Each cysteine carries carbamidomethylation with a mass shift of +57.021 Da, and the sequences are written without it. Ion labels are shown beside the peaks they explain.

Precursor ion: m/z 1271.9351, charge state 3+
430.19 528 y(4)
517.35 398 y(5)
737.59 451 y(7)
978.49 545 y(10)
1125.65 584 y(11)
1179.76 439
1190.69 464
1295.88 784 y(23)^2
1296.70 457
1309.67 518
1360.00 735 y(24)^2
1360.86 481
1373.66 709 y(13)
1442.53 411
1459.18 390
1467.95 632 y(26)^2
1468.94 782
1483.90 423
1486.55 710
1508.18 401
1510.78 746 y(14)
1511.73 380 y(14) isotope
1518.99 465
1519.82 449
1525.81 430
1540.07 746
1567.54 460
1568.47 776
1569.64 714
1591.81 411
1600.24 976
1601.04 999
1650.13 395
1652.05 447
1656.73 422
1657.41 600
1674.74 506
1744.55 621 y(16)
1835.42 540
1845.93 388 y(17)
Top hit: TNLSSLYTSEKAFYAEYTAYHTM[Oxidation]FGAIGYSPEGK
Confidence: very likely, 90%
Other contenders: none found
Modified residues: oxidation on M23 | Formula: C174H249N39O56S | Theoretical neutral mass: 3812.7556 Da | Error: +7.3 ppm | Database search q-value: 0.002 | Observed mass: 3812.783 Da | Order taken from the database: T1-T8, S9-E10, A12-Y17, A19-Y20, T22-M23, G25-I27, G28-Y29, P31-K34

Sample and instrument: The sample: organism: Bdellovibrio bacteriovorus; material: cells; extract: sucrose gradient top fraction (soluble cytosolic proteins); method: LTQ Orbitrap Velos, CID, 120 min stepped gradient. Proteolysis: trypsin. The peptide ions were fragmented by CID. Fragment masses are of low resolution, good to about 0.5 m/z.